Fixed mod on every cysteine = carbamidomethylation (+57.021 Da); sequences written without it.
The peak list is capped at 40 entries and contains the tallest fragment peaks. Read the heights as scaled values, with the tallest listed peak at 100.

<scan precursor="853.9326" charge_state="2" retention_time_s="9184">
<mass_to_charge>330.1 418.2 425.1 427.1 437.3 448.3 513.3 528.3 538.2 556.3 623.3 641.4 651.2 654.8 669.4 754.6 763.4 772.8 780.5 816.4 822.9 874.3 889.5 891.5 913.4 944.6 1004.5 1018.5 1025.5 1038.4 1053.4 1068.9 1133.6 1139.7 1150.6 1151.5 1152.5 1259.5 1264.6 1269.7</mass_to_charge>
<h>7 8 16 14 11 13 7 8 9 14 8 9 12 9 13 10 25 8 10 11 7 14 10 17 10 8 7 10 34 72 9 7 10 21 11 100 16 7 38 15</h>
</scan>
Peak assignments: y4+ at 448.3; y7+ at 763.4; y8+ at 891.5; y9+ at 1038.4; y10+ at 1151.5; y11+ at 1264.6; b5+ at 556.3; b6+ at 669.4; b7+ at 816.4; b8+ at 944.6; b11+ at 1259.5; y8-NH3+ at 874.3; y8-H2O++ at 437.3; y10-H2O+ at 1133.6; y14-H2O++ at 780.5; b4-H2O+ at 425.1; b5-H2O+ at 538.2; b6-H2O+ at 651.2; a5+ at 528.3; a6+ at 641.4; y10+ iso1 at 1152.5
Candidates, best first:
1. EEALIIFQDAETAEK, probability 99%
Modified residues: none | Theoretical neutral mass: 1705.8410 Da | Precursor error: +5.6 ppm | Share of listed intensity explained: 67% | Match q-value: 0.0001

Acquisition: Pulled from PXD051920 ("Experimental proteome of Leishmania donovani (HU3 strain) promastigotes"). The sample comes from Leishmania donovani. Recorded for this sample: strain: HU3; material: promastigote cells; time: mid-logarithmic growth phase; medium: RPMI with 10% fetal bovine serum and hemin. The digest was prepared with trypsin. Data were collected on LTQ Orbitrap Velos. Fragment masses are of low resolution, good to about 0.5 m/z.